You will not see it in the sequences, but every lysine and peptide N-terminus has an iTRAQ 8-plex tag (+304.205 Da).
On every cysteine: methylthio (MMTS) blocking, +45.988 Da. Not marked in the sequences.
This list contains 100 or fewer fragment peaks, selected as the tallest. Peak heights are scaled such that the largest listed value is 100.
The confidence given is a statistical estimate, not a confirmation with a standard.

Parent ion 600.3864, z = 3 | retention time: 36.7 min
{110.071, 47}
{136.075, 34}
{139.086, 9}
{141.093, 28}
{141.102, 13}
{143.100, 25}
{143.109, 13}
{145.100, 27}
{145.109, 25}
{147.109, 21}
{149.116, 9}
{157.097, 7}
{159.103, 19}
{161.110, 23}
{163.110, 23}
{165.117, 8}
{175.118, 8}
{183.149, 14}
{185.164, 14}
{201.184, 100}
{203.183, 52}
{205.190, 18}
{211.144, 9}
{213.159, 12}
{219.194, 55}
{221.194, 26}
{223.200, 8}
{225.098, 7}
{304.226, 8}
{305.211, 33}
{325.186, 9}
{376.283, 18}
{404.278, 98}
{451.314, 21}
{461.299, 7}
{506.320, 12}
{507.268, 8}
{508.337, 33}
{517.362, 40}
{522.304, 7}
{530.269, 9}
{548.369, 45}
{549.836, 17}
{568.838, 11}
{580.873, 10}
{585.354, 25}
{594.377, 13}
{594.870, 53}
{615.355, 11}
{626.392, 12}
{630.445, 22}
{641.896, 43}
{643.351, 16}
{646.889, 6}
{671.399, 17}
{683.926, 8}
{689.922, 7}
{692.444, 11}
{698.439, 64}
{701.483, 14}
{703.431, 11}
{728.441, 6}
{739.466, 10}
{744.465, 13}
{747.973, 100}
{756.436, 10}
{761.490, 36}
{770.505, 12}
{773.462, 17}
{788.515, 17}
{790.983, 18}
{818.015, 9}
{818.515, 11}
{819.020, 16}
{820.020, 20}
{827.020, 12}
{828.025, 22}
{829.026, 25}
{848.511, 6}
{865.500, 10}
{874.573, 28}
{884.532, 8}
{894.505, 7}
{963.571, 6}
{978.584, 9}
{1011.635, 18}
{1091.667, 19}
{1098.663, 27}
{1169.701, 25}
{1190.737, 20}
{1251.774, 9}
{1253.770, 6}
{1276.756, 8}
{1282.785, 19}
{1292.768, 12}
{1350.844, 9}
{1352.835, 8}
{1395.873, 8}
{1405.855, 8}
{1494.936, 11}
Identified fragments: y1 +K = 451.31; y2 +P = 548.37; y4 +GR = 761.49; y5 +L = 874.57; y6 +H = 1011.64; y6++ = 506.32; y7 +S = 1098.66; y7++ = 549.84; y8 +A = 1169.70; y8++ = 585.35; y9 +L = 1282.79; y9++ = 641.90; y10 +I = 1395.87; y10++ = 698.44; b1 +V = 404.28; b2 +I = 517.36; b3 +L = 630.45; b4 +A = 701.48; b5 +S = 788.52; b9 = 1251.77; b9++ = 626.39; y4-NH3 = 744.47; y10-NH3++ = 689.92; b5-H2O = 770.51; a1 = 376.28; precursor-H2O+++ = 594.38; immonium H = 110.07; intact tag = 305.21
Top hit: VILASHLGRPK
Match confidence: confident, 99%
Modified residues: only the fixed ones
Elemental formula: C68[13C]14H143N23[15N]2O19
Calculated mass: 1798.1402 Da
Precursor mass error: -1.6 ppm
Intensity explained: 37%
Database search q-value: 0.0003

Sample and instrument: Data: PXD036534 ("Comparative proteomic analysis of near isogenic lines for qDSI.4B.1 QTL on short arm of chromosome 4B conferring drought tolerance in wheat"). The biological source of the sample is Triticum aestivum. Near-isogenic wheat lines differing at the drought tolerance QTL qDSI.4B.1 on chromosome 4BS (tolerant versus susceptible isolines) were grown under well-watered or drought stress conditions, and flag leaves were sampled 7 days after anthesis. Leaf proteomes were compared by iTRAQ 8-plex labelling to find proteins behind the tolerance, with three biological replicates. Recorded for this sample: strain: near-isogenic line pair qDSI.4B.1-8; material: flag leaf; time: 7 days after anthesis; fraction: 8. The proteins were cleaved with trypsin. The peptides were measured on Q Exactive HF.